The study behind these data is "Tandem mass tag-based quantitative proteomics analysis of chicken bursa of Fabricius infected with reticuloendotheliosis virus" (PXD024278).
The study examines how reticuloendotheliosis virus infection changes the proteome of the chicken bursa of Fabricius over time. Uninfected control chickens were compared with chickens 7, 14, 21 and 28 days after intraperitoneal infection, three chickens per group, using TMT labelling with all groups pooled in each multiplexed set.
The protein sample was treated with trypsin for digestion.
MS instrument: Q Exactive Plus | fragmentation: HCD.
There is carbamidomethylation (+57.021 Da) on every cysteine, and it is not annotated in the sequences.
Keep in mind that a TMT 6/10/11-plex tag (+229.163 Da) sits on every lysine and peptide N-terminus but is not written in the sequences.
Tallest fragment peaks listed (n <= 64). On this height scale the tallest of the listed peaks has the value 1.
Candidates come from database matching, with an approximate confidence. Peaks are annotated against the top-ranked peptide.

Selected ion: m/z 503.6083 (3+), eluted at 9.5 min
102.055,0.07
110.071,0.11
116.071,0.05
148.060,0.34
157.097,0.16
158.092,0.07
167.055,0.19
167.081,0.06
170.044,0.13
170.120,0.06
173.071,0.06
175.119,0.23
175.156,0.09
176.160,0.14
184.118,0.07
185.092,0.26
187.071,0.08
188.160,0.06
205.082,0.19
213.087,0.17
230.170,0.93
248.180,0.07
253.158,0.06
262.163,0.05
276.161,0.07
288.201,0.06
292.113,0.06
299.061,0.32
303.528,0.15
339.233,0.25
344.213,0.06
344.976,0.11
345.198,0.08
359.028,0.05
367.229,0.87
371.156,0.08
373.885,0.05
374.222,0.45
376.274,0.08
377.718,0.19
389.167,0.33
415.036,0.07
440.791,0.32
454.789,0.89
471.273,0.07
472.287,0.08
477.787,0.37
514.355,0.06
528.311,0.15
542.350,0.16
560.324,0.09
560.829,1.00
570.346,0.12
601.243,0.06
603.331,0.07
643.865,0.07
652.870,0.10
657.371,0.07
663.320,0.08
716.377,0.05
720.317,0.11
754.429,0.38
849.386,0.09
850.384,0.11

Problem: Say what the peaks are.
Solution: 148.060 is y(1) | 205.082 is y(2) | 292.113 is y(3) | 389.167 is y(4) | 601.243 is y(6) | 367.229 is b(1) | 184.118 is b(1)++ | 276.161 is b(3)++ | 454.789 is b(4)++ | 560.829 is b(6)++ | 652.870 is b(8)++ | 187.071 is y(2)-H2O | 371.156 is y(4)-H2O | 643.865 is b(8)-H2O++ | 339.233 is a(1) | 542.350 is PSK internal | 570.346 is KPD internal | 754.429 is PSKPD internal | 102.055 is imm E | 110.071 is imm H | 230.170 is intact tag

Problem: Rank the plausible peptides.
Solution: HPSKPDPSGE
Confidence: 99%
Alternatives: n/a

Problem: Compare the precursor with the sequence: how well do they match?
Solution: -0.4 ppm, based on a calculated m/z of 503.6085.

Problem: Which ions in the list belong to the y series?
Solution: y1, y2, y3, y4 and y6.

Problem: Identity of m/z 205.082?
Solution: For m/z 205.082, the assignment is y(2): the last 2 residues (GE), charge 1+.

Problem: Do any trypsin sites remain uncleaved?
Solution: No, none.